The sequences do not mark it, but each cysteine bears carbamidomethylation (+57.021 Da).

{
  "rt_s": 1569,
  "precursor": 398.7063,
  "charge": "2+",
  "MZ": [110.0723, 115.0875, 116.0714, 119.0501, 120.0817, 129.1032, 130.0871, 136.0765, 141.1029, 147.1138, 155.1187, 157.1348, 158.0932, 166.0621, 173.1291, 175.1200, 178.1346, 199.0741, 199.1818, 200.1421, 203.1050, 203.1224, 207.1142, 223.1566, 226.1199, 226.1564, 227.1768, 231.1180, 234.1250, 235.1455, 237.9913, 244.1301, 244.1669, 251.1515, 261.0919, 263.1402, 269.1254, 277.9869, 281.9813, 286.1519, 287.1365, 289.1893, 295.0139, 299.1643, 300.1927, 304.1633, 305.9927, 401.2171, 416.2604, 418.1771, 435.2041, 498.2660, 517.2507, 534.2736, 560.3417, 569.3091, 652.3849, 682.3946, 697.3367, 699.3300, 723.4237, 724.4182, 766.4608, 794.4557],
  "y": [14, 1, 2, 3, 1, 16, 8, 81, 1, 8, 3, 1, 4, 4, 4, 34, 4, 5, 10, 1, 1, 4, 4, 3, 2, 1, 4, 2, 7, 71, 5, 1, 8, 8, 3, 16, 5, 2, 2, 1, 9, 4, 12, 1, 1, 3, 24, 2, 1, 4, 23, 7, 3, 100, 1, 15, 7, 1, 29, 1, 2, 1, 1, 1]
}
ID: VYVMER 0.99
Mods: none | Formula: C35H57N9O10S | Calculated monoisotopic mass: 795.3949 Da | Mass error: +3.9 ppm | Intensity explained: 63% | Bonds covered: 5 of 5 | Precursor neutral mass: 795.398 Da
Interpreted peaks:
* 175.12 = y1
* 304.16 = y2
* 435.20 = y3
* 534.27 = y4
* 697.34 = y5
* 263.14 = b2
* 158.09 = y1-NH3
* 286.15 = y2-H2O
* 287.14 = y2-NH3
* 418.18 = y3-NH3
* 517.25 = y4-NH3
* 235.15 = a2
* 203.12 = int(VM-CO)
* 231.12 = int(VM)
* 261.09 = int(ME)
* 136.08 = immonium Y

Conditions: Organism of origin: Homo sapiens. Cleaved with trypsin. Fragmentation technique: HCD.